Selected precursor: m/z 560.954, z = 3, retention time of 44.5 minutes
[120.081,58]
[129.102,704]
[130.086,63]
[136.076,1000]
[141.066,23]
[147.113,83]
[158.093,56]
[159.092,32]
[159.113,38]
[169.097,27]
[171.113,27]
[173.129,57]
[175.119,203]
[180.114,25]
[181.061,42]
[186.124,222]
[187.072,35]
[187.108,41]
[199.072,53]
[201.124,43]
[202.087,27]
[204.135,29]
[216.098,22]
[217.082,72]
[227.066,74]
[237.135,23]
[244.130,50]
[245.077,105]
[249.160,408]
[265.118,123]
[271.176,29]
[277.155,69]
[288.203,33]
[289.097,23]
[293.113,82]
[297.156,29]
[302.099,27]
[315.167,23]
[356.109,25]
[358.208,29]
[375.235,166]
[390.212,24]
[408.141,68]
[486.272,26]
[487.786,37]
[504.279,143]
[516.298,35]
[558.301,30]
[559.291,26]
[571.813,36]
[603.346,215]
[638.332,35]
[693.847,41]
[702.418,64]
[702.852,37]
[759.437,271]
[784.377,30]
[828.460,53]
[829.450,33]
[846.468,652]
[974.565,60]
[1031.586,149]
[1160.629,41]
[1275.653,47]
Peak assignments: 175.119 [y1 +R] | 288.203 [y2 +L] | 375.235 [y3 +S] | 504.279 [y4 +E] | 603.346 [y5 +V] | 702.418 [y6 +V] | 759.437 [y7 +G] | 846.468 [y8 +S] | 974.565 [y9 +K] | 487.786 [y9²⁺] | 1031.586 [y10 +G] | 516.298 [y10²⁺] | 1160.629 [y11 +E] | 1275.653 [y12 +D] | 638.332 [y12²⁺] | 702.852 [y13²⁺ +E] | 277.155 [b2 +IY] | 158.093 [y1-NH3] | 271.176 [y2-NH3] | 358.208 [y3-NH3] | 486.272 [y4-H2O] | 244.130 [y4-NH3²⁺] | 828.460 [y8-H2O] | 829.450 [y8-NH3] | 571.813 [y11-H2O²⁺] | 693.847 [y13-H2O²⁺] | 249.160 [a2] | 173.129 [int. SL-CO] | 186.124 [int. GK] | 187.072 [int. EG] | 199.072 [int. ES-H2O] | 201.124 [int. SL] | 217.082 [int. ES] | 227.066 [int. ED-H2O] | 245.077 [int. ED] | 265.118 [int. YE-CO] | 293.113 [int. YE] | 297.156 [int. EGK-H2O] | 302.099 [int. DEG] | 315.167 [int. EGK] | 408.141 [int. YED] | 136.076 [imm Y]
Best match: IYEDEGKSGVVESLR (almost certain, 99%)
Formula: C72H117N19O27
Matched intensity: 78%
Backbone bonds with an ion: 13 of 14
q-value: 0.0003
Protein match: LysM domain protein (TDE_0018, Q73RR7)
Protein positions: 146-160
Species: Treponema denticola
Precursor neutral mass: 1679.840 Da
Residues the ladder does not order: I1-Y2

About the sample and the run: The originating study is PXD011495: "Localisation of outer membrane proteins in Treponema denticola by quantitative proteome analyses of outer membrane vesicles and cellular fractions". The sample comes from Treponema denticola ATCC 35405. The sample: strain: ATCC 35405. The peptides come from proteins digested with trypsin. For these measurements the instrument was Q Exactive and fragmentation was done by HCD.